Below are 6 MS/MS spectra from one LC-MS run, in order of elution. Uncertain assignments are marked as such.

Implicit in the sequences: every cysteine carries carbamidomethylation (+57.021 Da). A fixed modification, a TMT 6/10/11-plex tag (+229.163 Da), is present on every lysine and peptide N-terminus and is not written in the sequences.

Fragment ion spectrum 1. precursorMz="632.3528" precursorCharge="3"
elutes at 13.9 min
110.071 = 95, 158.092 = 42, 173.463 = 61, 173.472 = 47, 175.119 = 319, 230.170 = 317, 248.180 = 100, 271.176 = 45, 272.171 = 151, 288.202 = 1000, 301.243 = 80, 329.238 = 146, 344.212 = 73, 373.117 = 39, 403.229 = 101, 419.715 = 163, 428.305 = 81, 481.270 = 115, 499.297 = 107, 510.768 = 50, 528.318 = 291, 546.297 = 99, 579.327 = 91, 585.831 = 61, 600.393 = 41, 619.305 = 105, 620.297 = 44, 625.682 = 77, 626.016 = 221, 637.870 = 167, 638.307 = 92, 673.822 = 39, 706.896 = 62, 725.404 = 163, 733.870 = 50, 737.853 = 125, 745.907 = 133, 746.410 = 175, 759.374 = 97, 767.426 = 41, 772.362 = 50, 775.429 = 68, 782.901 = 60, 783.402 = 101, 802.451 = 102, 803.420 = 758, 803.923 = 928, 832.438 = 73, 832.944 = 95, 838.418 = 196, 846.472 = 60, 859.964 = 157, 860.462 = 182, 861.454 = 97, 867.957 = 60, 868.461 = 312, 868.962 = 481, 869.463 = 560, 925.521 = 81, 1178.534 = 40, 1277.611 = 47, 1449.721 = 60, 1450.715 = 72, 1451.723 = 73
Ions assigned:
175.119	y1 +R
499.297	y4 +PVQ
528.318	y9^2
585.831	y10^2 +D
706.896	y12^2 +LE
775.429	y13^2 +H
344.212	b1 +N
481.270	b2 +H
838.418	b5 +LED
419.715	b5^2
746.410	b11^2
859.964	b13^2 +VQ
158.092	y1-17
725.404	y6-17
925.521	y8-17
510.768	b7-18^2
625.682	prec-18^3
626.016	prec-17^3
110.071	immonium H
230.170	tag ion
860.462	b13^2 13C
Sequences that fit: {"NHLEDLSISRPVQR as its M+2 isotope": "90%"}
Theoretical neutral mass: 1892.0431 Da; Share of listed intensity explained: 30%; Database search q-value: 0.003; Protein match: Probable methionine--tRNA ligase, mitochondrial (CTHT_0061510, G0SFC0)
Probable second peptide in the scan: VVTASDKDTDDLR, charge 3, m/z 631.68; its peaks: y2 288.202, y3 403.229, b2 428.305, b4 600.393, y5 619.305, b6 802.451

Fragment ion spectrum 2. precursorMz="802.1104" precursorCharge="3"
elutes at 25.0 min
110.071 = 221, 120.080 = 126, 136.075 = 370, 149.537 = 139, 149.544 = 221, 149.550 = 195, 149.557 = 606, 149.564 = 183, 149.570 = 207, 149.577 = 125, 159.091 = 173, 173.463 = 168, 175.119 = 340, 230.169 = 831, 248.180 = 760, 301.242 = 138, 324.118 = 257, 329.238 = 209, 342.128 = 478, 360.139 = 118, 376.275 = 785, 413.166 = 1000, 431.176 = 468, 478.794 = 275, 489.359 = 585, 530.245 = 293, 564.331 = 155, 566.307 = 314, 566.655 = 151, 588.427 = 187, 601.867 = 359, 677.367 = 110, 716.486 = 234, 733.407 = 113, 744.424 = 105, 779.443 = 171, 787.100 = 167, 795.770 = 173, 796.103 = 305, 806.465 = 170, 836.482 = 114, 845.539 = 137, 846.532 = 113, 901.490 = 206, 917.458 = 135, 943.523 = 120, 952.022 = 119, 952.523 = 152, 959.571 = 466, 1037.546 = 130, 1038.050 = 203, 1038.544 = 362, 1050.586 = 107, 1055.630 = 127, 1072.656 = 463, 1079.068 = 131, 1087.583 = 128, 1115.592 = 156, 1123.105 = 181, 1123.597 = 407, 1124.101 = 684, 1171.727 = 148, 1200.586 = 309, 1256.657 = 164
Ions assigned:
175.119	y1 +R
1200.586	y10
1037.546	y15^2
329.238	b1 +V
744.424	b4 +TQW
601.867	b6^2 +TK
779.443	b9^2 +PEE
901.490	b11^2 +LM
952.022	b12^2 +T
301.242	a1
795.770	prec-17^3
159.091	immonium W
230.169	tag ion
796.103	prec-17^3 13C
952.523	b12^2 13C
1038.050	y15^2 13C
1038.544	y15^2 13C2
Sequences that fit: {"VTQWTKPEELMTPVER as its M+2 isotope": "55%"}

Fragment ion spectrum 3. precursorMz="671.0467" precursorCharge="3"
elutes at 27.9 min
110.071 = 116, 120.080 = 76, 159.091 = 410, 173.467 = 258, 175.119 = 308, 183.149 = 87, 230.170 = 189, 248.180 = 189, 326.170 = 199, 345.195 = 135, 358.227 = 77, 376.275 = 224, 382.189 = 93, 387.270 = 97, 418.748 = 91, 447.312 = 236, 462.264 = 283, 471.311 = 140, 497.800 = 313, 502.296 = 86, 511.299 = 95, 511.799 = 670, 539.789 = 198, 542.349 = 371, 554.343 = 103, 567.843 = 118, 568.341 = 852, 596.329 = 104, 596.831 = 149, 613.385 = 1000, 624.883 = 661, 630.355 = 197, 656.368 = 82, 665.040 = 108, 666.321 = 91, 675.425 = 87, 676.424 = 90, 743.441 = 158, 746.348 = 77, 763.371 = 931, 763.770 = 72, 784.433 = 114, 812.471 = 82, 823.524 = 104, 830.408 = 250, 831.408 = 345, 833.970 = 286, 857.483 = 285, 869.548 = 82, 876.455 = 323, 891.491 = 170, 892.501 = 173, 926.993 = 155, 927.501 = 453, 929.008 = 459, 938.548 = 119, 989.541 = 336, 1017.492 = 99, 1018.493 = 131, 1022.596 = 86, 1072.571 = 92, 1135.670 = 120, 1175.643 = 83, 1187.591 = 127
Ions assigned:
175.119	y1 +R
387.270	y3 +LV
502.296	y4 +D
630.355	y5 +Q
743.441	y6 +L
857.483	y7 +N
1072.571	y9 +SQ
1187.591	y10 +D
358.227	b1 +Q
471.311	b2 +L
542.349	b3 +A
613.385	b4 +A
823.524	b6 +PL
938.548	b7 +D
326.170	PLD internal
230.170	tag ion
Sequences that fit: {"QLAAPLDSQNLQDLVR as its M+1 isotope": "99%"}
Theoretical neutral mass: 2009.1108 Da; Share of listed intensity explained: 25%; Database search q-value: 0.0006; Protein match: Putative glycolipid transporter protein (CTHT_0030870, G0S465)

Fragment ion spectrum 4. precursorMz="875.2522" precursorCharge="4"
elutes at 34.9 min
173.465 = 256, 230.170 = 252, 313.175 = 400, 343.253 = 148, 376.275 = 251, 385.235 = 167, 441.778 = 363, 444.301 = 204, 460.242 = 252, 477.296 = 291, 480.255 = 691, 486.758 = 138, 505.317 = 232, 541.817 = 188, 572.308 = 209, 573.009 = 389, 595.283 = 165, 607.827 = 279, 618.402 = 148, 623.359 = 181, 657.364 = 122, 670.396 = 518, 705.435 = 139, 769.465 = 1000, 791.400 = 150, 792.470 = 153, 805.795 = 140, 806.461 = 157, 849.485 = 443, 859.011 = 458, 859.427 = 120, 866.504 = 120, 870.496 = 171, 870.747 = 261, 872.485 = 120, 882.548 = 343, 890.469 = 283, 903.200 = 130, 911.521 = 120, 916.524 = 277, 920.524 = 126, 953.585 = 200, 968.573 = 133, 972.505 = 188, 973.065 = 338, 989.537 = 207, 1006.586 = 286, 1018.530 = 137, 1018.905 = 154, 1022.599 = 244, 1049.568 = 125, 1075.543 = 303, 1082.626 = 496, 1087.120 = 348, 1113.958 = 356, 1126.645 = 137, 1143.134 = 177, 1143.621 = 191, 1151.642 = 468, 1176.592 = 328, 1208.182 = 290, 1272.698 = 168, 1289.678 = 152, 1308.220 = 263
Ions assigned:
480.255	y4
595.283	y5 +N[Deamidated]
791.400	y7 +PV
623.359	y9^2 +PK
859.011	y11^2 +NK
573.009	y11^3
916.524	y12^2 +D
973.065	y13^2 +L
1022.599	y14^2 +V
1087.120	y15^2 +E
1151.642	y16^2 +E
1208.182	y17^2 +I
805.795	y17^3
1272.698	y18^2 +E
1308.220	y19^2 +A
872.485	y19^3
343.253	b1 +L
444.301	b2 +T
670.396	b4 +PE
769.465	b5 +V
882.548	b6 +L
953.585	b7 +A
1082.626	b8 +E
1126.645	b16^2
1006.586	b21^3
1143.134	y16-17^2
870.496	prec-18^4
870.747	prec-17^4
230.170	tag ion
Sequences that fit: {"LTPEVLAEIEEVLDNKPKPVN[Deamidated]TFGR as its M+1 isotope": "90%"}
Theoretical neutral mass: 3495.9797 Da; Share of listed intensity explained: 55%; Protein match: NADP-dependent oxidoreductase domain-containing protein (CTHT_0073980, G0SI00)

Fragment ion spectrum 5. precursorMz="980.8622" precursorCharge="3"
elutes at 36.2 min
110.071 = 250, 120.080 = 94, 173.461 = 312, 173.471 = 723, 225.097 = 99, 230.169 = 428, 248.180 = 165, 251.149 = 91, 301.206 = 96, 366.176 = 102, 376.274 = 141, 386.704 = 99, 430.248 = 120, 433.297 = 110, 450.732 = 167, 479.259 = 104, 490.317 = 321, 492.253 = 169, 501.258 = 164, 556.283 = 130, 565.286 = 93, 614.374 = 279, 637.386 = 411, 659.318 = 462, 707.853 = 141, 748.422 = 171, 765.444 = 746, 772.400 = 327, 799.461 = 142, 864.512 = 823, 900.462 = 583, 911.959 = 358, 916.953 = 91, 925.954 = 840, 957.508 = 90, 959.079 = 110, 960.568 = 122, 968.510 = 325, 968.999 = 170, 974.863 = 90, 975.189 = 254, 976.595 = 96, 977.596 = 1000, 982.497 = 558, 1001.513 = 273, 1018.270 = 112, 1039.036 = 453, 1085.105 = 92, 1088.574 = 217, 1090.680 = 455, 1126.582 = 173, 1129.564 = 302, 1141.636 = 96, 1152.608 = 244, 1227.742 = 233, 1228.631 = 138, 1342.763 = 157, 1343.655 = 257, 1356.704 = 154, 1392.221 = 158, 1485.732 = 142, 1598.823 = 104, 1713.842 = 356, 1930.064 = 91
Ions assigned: none
Sequences that fit: unassigned

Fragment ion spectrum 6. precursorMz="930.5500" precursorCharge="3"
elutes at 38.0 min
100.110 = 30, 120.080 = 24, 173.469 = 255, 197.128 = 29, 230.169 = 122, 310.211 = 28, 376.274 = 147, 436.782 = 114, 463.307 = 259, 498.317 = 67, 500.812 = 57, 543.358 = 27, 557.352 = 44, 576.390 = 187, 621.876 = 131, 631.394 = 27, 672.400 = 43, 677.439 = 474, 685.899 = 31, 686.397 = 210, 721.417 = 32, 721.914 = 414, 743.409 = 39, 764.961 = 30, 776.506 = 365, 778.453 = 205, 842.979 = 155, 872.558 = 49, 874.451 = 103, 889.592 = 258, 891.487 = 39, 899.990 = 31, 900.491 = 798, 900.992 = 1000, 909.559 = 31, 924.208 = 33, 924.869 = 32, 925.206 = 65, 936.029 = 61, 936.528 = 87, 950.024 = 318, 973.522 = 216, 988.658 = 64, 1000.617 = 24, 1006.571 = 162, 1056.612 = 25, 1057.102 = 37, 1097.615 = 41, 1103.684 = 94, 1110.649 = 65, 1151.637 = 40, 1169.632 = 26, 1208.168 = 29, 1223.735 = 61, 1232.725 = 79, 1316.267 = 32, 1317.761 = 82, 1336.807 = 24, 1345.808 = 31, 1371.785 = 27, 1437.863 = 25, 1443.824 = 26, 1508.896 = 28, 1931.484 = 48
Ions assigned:
376.274	y1 +K
463.307	y2 +S
576.390	y3 +L
677.439	y4 +T
776.506	y5 +V
889.592	y6 +L
988.658	y7 +V
1103.684	y8 +D
1232.725	y9 +E
1345.808	y10 +L
872.558	b4
436.782	b4^2
1000.617	b6 +AG
500.812	b6^2
557.352	b7^2 +L
621.876	b8^2 +E
1371.785	b9 +E
686.397	b9^2
721.914	b10^2 +A
778.453	b11^2 +L
842.979	b12^2 +E
900.491	b13^2 +D
950.024	b14^2 +V
1006.571	b15^2 +L
891.487	b13-18^2
1097.615	b17-18^2
924.208	prec-17^3
230.169	tag ion
900.992	b13^2 13C
Sequences that fit: {"IKGDAGLEEALEDVLVTLSK as its M+2 isotope": "99%"}
Theoretical neutral mass: 2786.6250 Da; Share of listed intensity explained: 76%; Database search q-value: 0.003; Protein match: DUF1941 family protein (CTHT_0070050, G0SHH6)

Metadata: The sample analysed here came from Thermochaetoides thermophila. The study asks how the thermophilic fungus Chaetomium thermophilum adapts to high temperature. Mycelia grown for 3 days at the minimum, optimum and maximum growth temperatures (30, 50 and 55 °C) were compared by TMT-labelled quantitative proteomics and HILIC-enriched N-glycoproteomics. Experimental condition: strain: CGMCC 3.17990; material: mycelium; medium: CCM medium; time: 3 days growth; temperature: 30, 50 and 55 °C mixed in one TMT set; fraction: 6. Digested with trypsin. The fragmentation method was HCD, and the measurements were made on Q Exactive Plus.